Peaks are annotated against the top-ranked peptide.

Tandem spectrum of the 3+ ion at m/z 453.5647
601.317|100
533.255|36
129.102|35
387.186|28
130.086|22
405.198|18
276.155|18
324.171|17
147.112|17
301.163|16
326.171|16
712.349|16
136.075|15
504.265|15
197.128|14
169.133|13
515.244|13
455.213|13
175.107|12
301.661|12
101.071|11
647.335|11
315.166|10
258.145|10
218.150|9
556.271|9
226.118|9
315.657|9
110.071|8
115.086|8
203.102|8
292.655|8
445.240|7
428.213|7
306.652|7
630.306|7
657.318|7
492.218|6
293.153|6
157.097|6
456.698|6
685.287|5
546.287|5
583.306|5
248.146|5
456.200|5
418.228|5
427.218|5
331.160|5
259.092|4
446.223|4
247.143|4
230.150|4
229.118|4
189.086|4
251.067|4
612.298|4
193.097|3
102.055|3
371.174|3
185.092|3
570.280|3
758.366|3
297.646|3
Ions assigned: y(1)+ = 147.11; y(2)+ = 276.16; y(3)+ = 405.20; y(4)+ = 504.27; y(5)+ = 601.32; y(5)++ = 301.16; b(2)+ = 203.10; b(4)+ = 446.22; b(5)+ = 533.26; b(6)+ = 630.31; b(6)++ = 315.66; b(7)+ = 758.37; b(8)++ = 428.21; y(1)-H2O+ = 129.10; y(1)-NH3+ = 130.09; y(2)-H2O+ = 258.15; y(3)-H2O+ = 387.19; y(5)-H2O+ = 583.31; y(6)-NH3+ = 712.35; y(10)-NH3++ = 570.28; b(2)-H2O+ = 185.09; b(3)-H2O++ = 157.10; b(5)-H2O+ = 515.24; b(6)-H2O+ = 612.30; b(6)-H2O++ = 306.65; b(7)-NH3++ = 371.17; a(2)+ = 175.11; a(4)+ = 418.23; PV-CO internal = 169.13; PV internal = 197.13; PQ internal = 226.12; VE internal = 229.12; TK internal = 230.15; EE internal = 259.09; PVE internal = 326.17; KDS internal = 331.16; PVEE internal = 455.21; imm. Q = 101.07; imm. E = 102.06
Match: TTKDSPQPVEEK
Conf.: 99%
Next best: none
Molecular formula: C57H95N15O23; Calculated mass: 1357.6725 Da; Bond coverage: 9 of 11; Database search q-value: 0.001; Source protein: Ubiquinol-cytochrome c reductase complex assembly factor 1 (UQCC1, Q9NVA1); Taxon: Homo sapiens; Residues the ladder does not order: K3-D4

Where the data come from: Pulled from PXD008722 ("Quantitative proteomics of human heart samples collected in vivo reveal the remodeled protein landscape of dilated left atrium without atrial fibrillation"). Species: Homo sapiens. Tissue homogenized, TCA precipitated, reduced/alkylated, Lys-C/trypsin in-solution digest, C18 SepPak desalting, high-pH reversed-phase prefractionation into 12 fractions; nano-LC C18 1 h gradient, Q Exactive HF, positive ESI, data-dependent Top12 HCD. The sample: material: right atrium biopsy; clinical group: mitral valve regurgitation; fraction: 2. Enzyme used for proteolysis: trypsin. Fragmentation technique: HCD.